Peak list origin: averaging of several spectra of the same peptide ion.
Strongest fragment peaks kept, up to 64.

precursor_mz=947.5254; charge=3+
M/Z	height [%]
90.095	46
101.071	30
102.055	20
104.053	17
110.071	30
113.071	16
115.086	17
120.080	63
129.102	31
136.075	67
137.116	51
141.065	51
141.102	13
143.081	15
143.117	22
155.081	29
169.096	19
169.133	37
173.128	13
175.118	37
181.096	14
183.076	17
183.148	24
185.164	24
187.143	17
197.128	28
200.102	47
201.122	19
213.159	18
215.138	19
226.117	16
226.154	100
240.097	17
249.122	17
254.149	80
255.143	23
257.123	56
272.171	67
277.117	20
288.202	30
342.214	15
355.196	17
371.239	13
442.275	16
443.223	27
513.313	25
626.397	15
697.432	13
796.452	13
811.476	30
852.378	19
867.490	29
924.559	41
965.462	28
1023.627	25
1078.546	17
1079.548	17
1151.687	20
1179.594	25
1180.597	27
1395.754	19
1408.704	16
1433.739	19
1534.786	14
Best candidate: QALLDQLR[Label:13C(6)15N(4)]AQGIQDEQVLNALAAVPR, probability 0.99
Calculated mass: 2839.5544 Da; Cleavages seen: 13 of 25
Peak annotations:
101.071,a1
102.055,Imm-E
175.118,y1
183.076,b2-NH3
200.102,b2
255.143,y2-NH3
257.123,int. AQG
272.171,y2
371.239,y3
442.275,y4
513.313,y5
626.397,y6
697.432,y7
811.476,y8
924.559,y9
1023.627,y10
1151.687,y11
1395.754,y13

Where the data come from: The biological material was derived from Escherichia coli. The peptide ions were fragmented by HCD.